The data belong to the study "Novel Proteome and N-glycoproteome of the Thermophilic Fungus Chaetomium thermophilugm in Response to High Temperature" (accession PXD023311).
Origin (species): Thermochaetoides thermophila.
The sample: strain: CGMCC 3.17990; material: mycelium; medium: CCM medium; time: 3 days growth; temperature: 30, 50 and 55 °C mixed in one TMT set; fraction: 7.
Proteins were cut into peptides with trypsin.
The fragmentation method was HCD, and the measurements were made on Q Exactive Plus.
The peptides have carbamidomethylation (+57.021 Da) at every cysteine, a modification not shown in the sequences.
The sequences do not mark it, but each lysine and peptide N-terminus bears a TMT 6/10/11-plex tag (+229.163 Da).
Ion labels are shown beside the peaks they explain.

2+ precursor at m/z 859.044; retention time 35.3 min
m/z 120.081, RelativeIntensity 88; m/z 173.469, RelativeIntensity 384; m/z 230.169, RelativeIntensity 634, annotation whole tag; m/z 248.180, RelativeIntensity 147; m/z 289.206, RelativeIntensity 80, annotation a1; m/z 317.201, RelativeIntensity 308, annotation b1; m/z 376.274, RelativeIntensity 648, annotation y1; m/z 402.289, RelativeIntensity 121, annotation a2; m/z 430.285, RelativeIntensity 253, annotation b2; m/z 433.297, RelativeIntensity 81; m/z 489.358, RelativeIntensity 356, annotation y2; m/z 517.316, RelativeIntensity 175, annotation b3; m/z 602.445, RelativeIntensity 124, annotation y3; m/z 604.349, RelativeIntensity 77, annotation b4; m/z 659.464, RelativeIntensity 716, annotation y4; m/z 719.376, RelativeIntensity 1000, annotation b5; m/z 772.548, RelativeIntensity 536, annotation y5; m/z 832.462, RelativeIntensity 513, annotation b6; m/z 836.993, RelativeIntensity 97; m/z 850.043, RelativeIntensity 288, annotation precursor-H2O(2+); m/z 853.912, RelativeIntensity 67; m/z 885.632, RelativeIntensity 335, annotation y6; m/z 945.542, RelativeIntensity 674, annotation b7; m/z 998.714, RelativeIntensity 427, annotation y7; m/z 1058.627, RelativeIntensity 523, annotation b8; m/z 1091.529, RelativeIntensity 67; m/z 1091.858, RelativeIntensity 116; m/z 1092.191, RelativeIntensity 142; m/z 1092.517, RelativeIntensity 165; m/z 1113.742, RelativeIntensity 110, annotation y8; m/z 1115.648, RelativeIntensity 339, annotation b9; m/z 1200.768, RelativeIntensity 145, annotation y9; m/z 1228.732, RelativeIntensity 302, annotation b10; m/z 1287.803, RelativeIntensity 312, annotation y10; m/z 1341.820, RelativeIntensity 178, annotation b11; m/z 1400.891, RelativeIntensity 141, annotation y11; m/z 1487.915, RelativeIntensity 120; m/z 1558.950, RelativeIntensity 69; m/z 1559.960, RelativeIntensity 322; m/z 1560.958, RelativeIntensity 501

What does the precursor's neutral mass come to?
1716.073 Da, calculated as (m/z − 1.00728) × 2.

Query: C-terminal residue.
Lysine, symbol K.

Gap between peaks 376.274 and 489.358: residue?
Gap of 113.084 observed, consistent with residue mass 113.084 for leucine or isoleucine (L/I).

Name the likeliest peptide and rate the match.
SISSDILLGLLK - 99%

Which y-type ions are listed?
y1, y2, y3, y4, y5, y6, y7, y8, y9, y10 and y11.

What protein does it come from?
RNA helicase (CTHT_0002590, G0RZD6, Chaetomium thermophilum), residues 148 to 159.

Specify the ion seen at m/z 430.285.
m/z 430.285, ion b2, the first 2 residues (SI), charge 1+.